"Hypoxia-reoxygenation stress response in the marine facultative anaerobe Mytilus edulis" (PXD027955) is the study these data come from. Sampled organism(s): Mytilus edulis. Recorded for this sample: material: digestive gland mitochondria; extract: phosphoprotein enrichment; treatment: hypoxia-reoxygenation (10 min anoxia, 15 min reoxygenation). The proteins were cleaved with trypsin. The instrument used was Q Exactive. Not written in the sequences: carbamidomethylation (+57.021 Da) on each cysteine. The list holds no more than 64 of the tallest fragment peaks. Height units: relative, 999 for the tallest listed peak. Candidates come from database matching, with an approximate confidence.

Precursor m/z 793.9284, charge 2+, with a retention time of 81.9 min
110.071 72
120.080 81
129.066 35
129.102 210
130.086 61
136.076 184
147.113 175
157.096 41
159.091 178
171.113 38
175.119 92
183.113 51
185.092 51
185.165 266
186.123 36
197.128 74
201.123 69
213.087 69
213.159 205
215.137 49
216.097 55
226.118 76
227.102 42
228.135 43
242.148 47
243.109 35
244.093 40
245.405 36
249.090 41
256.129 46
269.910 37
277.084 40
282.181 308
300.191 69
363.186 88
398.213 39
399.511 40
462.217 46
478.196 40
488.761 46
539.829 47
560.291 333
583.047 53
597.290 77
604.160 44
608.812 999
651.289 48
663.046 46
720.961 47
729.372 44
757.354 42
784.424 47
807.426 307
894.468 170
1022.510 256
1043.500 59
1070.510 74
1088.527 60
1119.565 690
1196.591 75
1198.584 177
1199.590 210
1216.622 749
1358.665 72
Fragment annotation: y1 +K = 147.113 | y3 +SE = 363.186 | y5 +SF = 597.290 | y7 +PI = 807.426 | y8 +S = 894.468 | y10 +GA = 1022.510 | y11 +P = 1119.565 | y11++ = 560.291 | y12 +P = 1216.622 | y12++ = 608.812 | b2 +VL = 213.159 | b3 +S = 300.191 | y1-H2O = 129.102 | y1-NH3 = 130.086 | y12-NH3 = 1199.590 | b3-H2O = 282.181 | a2 = 185.165 | internal GA = 129.066 | internal SP-CO = 157.096 | internal LS-H2O = 183.113 | internal SP = 185.092 | internal LS = 201.123 | internal GAS = 216.097 | internal PGA = 226.118 | internal SAP = 256.129 | Imm-F = 120.080
Best hit: VLSAPPGASPISFSEK
How sure: near certain, 99%
Formula: C72H115N17O23; Error: +4.5 ppm; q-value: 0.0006; From protein: alanine--glyoxylate transaminase (MEDL_37906, A0A8S3T2C7); Residues: 94-109; Precursor neutral mass: 1585.842 Da